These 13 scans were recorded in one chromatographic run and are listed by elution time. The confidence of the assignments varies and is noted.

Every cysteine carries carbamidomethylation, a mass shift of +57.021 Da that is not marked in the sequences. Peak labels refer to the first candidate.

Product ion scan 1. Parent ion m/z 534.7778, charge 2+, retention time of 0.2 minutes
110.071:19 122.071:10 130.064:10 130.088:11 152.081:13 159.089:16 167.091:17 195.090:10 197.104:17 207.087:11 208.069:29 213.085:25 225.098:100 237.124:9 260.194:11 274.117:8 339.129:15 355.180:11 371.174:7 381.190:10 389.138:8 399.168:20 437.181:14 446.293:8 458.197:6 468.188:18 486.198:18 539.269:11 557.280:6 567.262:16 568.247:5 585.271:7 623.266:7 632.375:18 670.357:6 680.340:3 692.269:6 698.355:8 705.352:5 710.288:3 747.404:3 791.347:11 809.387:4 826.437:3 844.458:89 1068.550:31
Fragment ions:
110.071  H immonium
130.088  y1-NH3
159.089  W immonium
197.104  a2
207.087  b2-H2O
213.085  int PD
225.098  b2
260.194  y2
274.117  int WS
399.168  int PDW
437.181  b4
446.293  y4
486.198  int PDWS
623.266  b5
632.375  y5
692.269  b6-H2O
698.355  int PDWSVL
710.288  b6
747.404  y6
791.347  b7-H2O
826.437  y7-H2O
844.458  y7
1068.550  prec
Proposed peptide: SHPDWSVLK
Posterior probability: 0.99
Mods: none; Precursor error: +1.0 ppm; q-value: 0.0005

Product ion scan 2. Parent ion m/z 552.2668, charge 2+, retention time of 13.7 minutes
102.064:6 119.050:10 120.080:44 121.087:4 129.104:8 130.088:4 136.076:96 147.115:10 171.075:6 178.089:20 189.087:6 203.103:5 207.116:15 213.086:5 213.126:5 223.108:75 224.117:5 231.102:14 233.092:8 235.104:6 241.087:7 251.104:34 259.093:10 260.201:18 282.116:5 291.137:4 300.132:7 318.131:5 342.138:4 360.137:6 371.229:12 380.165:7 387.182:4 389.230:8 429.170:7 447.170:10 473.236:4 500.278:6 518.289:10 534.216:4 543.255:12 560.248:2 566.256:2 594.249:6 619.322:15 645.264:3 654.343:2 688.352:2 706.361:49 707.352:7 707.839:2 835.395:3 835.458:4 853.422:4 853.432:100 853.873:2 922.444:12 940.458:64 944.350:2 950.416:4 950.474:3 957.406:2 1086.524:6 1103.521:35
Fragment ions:
120.080  F immonium
129.104  y1-H2O
130.088  y1-NH3
136.076  Y immonium
147.115  y1
171.075  int ST-H2O
189.087  int ST
223.108  a2
233.092  b2-H2O
251.104  b2
259.093  int EE
260.201  y2
318.131  int STE
371.229  y3-H2O
380.165  b3-H2O
447.170  int STEE
500.278  y4-H2O
518.289  y4
543.255  prec-H2O^2+
619.322  y5
688.352  y6-H2O
706.361  y6
853.432  y7
922.444  y8-H2O
940.458  y8
957.406  b8
1103.521  prec
Proposed peptide: YSFSTEELK
Posterior probability: 0.99
Mods: none; Precursor error: +0.7 ppm; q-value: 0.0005

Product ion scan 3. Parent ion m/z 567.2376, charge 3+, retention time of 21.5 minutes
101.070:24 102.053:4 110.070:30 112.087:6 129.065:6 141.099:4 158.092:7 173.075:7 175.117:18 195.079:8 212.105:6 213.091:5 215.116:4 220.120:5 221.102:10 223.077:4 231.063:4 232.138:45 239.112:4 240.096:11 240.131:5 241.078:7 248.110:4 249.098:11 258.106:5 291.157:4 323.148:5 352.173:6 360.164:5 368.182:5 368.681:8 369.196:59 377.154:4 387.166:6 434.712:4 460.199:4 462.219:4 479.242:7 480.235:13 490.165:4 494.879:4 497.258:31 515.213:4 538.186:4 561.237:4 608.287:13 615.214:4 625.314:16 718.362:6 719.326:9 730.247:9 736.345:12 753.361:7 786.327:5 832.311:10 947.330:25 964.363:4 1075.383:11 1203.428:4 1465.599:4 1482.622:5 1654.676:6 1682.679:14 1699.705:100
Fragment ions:
101.070  Q immonium
102.053  E immonium
112.087  R-NH3 immonium
158.092  y1-NH3
175.117  y1
213.091  a2
241.078  b2
360.164  y5-NH3^2+
368.681  y5^2+
561.237  prec-H2O^3+
608.287  b6-NH3
625.314  b6
719.326  y5-NH3
736.345  y5
786.327  y13-NH3^2+
832.311  b8-NH3
947.330  b9-NH3
964.363  b9
1075.383  y8
Proposed peptide: [Gln->pyro-Glu]-QEASLLGS[Phospho]DEM[Oxidation]ERR
Posterior probability: 0.40

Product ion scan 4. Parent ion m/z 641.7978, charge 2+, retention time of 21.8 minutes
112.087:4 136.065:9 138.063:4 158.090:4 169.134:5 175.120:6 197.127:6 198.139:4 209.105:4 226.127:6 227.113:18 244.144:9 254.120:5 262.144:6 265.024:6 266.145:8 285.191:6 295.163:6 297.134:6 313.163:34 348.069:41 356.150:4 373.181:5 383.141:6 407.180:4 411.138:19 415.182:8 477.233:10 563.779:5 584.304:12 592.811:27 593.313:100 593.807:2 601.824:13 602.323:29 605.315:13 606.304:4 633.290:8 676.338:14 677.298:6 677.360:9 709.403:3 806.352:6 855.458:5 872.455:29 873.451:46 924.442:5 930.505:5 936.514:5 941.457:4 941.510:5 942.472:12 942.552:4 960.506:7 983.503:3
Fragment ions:
112.087  R-NH3 immonium
158.090  y1-NH3
175.120  y1
226.127  b2-H2O
227.113  b2-NH3
244.144  b2
313.163  b3-H3PO4
373.181  y3-NH3
383.141  a3
411.138  b3
477.233  y4
592.811  prec-H3PO4^2+
633.290  prec-NH3^2+
676.338  y6
806.352  b7
872.455  y8
Proposed peptide: SRS[Phospho]PVAQSQSR
Posterior probability: 0.98
Mods: phosphorylation on S3; Precursor error: -1.3 ppm; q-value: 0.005

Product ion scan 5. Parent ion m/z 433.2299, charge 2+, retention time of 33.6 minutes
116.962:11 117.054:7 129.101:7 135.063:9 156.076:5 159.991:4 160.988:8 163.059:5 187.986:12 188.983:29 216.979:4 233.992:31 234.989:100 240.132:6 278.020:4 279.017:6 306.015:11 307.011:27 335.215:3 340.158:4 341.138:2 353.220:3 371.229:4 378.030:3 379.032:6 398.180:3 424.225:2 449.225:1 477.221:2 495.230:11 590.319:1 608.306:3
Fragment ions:
156.076  y1
240.132  b2-H2O
353.220  b3-H2O
371.229  b3
398.180  y4
424.225  prec-H2O^2+
495.230  y5
608.306  y6
Proposed peptide: EKLPGGQH
Posterior probability: 0.90
Mods: none; Precursor error: -0.1 ppm; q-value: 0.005

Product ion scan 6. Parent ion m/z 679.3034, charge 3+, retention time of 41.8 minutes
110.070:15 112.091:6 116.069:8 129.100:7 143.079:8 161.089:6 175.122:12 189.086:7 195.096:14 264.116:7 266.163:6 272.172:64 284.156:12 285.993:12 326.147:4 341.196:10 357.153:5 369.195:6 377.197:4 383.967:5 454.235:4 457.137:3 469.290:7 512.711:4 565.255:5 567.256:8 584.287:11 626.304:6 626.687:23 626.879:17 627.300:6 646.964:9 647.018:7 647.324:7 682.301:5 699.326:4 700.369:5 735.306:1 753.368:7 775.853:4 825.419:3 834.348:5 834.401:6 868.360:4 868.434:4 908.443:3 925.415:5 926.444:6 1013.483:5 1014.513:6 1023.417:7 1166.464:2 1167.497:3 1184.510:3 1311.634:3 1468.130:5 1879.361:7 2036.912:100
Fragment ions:
110.070  H immonium
161.089  a2
189.086  b2
272.172  y2
284.156  b3-H2O
326.147  int STH
341.196  y3-H3PO4
369.195  b7-H2O^2+
469.290  y4-H3PO4
567.256  y4
627.300  b6
682.301  y5
1013.483  b9
1023.417  y8
1311.634  y11-H3PO4
Proposed peptide: STLSTHKEEPEDDKS[Phospho]PR
Posterior probability: 0.90
Mods: phosphorylation on S15; Precursor error: -0.6 ppm; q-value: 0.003

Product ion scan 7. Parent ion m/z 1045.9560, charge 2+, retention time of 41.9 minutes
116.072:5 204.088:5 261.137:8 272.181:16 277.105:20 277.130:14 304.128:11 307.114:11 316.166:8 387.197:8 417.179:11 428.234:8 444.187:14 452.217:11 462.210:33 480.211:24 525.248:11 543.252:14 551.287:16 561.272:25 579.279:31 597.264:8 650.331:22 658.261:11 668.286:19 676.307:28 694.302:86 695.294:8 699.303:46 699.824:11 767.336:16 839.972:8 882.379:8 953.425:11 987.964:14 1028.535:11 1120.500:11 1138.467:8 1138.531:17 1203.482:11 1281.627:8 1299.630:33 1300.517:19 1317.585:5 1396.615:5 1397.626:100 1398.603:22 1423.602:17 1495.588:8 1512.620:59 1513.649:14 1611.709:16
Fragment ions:
428.234  y4-H3PO4
452.217  a5
480.211  b5
551.287  a6
561.272  b6-H2O
579.279  b6
650.331  y13-H3PO4^2+
668.286  y6
694.302  b7
699.303  y13^2+
767.336  y7
882.379  y8
953.425  y9
1120.500  b11-H2O
1203.482  y11
1299.630  y13-H3PO4
1397.626  y13
1495.588  y14-NH3
1512.620  y14
1611.709  y15
Proposed peptide: ASSSFVDPPSYADVAASS[Phospho]PR
Posterior probability: 0.65
Lower-ranked matches: ASSSFVDPPSYADVAAS[Phospho]SPR - 0.25

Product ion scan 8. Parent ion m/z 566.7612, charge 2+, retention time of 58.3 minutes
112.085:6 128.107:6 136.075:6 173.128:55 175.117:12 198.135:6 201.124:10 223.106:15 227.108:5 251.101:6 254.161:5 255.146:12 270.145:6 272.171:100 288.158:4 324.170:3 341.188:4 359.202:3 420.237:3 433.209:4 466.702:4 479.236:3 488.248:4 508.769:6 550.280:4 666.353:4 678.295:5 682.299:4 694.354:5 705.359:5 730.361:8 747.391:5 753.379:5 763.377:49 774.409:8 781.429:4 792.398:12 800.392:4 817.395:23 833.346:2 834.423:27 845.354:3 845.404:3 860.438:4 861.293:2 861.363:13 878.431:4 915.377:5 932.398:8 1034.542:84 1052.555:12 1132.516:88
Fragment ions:
112.085  R-NH3 immonium
136.075  Y immonium
173.128  a2
175.117  y1
201.124  b2
223.106  int SY-CO
251.101  int SY
254.161  y2-H2O
255.146  y2-NH3
270.145  b3-H2O
272.171  y2
288.158  b3
341.188  y3-H3PO4
433.209  b4-H2O
466.702  y7^2+
666.353  a6
682.299  y5
694.354  b6
747.391  y6-H3PO4
763.377  b7-H3PO4
834.423  y7-H3PO4
845.354  y6
860.438  b8-H3PO4
861.363  b7
915.377  y7-NH3
932.398  y7
1132.516  prec
Proposed peptide: SISYSRS[Phospho]PR
Posterior probability: 0.95
Mods: phosphorylation on S7; Precursor error: +0.4 ppm

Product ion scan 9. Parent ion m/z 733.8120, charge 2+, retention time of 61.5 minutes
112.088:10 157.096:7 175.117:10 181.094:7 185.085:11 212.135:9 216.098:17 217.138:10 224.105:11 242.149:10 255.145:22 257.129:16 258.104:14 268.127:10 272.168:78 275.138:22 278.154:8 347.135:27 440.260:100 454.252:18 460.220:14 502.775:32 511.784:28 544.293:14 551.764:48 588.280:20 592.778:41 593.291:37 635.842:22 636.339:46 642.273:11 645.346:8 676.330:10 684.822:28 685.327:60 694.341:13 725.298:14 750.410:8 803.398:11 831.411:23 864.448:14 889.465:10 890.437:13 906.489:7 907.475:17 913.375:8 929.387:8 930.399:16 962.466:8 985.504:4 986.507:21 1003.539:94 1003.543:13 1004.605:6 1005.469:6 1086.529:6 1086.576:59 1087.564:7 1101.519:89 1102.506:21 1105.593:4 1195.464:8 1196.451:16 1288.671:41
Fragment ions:
112.088  R-NH3 immonium
157.096  a2
175.117  y1
255.145  y2-NH3
268.127  b3-H3PO4
272.168  y2
440.260  y4
592.778  y11-H3PO4^2+
684.822  prec-H3PO4^2+
725.298  prec-NH3^2+
906.489  y9-H3PO4
929.387  b9-H3PO4
1003.543  y10-H3PO4
1101.519  y10
1195.464  b11
Proposed peptide: SPT[Phospho]PPGSRS[Phospho]PAPR
Posterior probability: 0.35
Lower-ranked matches: SPT[Phospho]PPGS[Phospho]RSPAPR - 0.35; S[Phospho]PTPPGSRS[Phospho]PAPR - 0.15; S[Phospho]PTPPGS[Phospho]RSPAPR - 0.10

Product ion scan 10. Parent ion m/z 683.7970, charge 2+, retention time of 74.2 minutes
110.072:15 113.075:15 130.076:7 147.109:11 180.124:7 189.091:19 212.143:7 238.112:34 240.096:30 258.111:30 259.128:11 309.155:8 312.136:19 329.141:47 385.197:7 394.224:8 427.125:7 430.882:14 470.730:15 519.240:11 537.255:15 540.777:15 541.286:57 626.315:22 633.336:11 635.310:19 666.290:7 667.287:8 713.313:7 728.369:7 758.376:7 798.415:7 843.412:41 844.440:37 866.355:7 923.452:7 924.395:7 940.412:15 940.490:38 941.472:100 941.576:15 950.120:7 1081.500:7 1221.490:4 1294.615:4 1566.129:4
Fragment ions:
258.111  b3-H3PO4
309.155  int PPN
329.141  b4-H3PO4
427.125  b4
519.240  y4
540.777  y10-H3PO4^2+
728.369  y6-H2O
843.412  y7
923.452  y8-NH3
940.490  y8
Proposed peptide: TSS[Phospho]APPNLDEQK
Posterior probability: 0.85
Mods: phosphorylation on S3; Precursor error: -1.4 ppm

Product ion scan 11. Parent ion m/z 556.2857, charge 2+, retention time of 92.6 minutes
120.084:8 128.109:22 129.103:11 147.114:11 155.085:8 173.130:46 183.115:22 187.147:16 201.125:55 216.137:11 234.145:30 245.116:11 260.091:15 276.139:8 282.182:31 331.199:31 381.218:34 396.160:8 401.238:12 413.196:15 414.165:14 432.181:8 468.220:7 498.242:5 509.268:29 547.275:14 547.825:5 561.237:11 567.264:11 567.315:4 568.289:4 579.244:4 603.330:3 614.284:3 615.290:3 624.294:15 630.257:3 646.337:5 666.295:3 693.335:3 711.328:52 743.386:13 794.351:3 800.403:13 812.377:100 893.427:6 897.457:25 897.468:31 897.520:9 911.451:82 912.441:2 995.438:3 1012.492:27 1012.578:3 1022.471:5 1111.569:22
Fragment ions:
129.103  y1-H2O
147.114  y1
173.130  a2
183.115  b2-H2O
201.125  b2
216.137  y2-H2O
234.145  y2
282.182  b3-H2O
381.218  y3
401.238  b4
498.242  y10-NH3^2+
509.268  y5
547.275  prec-H2O^2+
624.294  y6
711.328  y7
812.377  y8
893.427  y9-H2O
911.451  y9
1012.492  y10
Proposed peptide: VTVTSDGAFSK
Posterior probability: 0.99
Mods: none; Precursor error: +1.0 ppm; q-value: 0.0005

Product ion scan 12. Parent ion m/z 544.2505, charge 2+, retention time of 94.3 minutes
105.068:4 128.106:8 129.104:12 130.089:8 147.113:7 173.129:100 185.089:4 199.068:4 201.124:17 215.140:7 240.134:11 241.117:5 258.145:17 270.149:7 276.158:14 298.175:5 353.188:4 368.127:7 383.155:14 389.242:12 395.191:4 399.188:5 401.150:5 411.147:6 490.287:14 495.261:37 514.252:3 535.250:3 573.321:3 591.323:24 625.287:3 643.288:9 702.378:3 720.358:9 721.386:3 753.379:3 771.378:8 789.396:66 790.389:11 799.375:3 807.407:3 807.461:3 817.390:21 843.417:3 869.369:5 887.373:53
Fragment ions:
129.104  y1-H2O
147.113  y1
173.129  a2
201.124  b2
215.140  int TL
258.145  y2-H2O
270.149  b3-H3PO4
276.158  y2
368.127  b3
389.242  y3
399.188  b4-H3PO4
490.287  y4
495.261  prec-H3PO4^2+
535.250  prec-H2O^2+
573.321  y5-H2O
591.323  y5
702.378  y6-H2O
789.396  y7-H3PO4
843.417  b8-H3PO4
869.369  y7-H2O
887.373  y7
Proposed peptide: SIS[Phospho]ETTLEK
Posterior probability: 0.95
Mods: phosphorylation on S3; Precursor error: +1.7 ppm; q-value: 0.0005

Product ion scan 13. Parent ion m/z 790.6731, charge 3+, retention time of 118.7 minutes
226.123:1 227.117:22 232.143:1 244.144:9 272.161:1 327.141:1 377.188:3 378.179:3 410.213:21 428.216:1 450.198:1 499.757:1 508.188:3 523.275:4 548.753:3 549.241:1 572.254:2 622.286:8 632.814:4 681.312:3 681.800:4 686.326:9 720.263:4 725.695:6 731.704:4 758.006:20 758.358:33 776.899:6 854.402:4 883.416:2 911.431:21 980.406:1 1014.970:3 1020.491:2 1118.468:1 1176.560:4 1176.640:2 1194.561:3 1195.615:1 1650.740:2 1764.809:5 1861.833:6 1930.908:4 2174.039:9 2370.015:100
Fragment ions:
227.117  b2-NH3
232.143  y2
244.144  b2
378.179  y3-NH3
410.213  b4-H3PO4
508.188  b4
622.286  b6-H3PO4
681.312  b12-H3PO4^2+
686.326  y6
720.263  b6
758.006  prec-H3PO4^3+
776.899  y14-H3PO4^2+
911.431  y8
1014.970  y18-H3PO4^2+
1176.560  y11-H3PO4
1650.740  y14
2370.015  prec
Proposed peptide: SRPS[Phospho]PDYGRPVS[Phospho]PQYGAYGR
Posterior probability: 0.85
Mods: phosphorylation on S4 and phosphorylation on S12; Precursor error: -0.7 ppm; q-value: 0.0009

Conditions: Recorded for this sample: organism: Hordeum vulgare; material: seed embryo; extract: phosphopeptide enrichment (HAMMOC). The digest was prepared with trypsin. Recorded on TripleTOF 5600.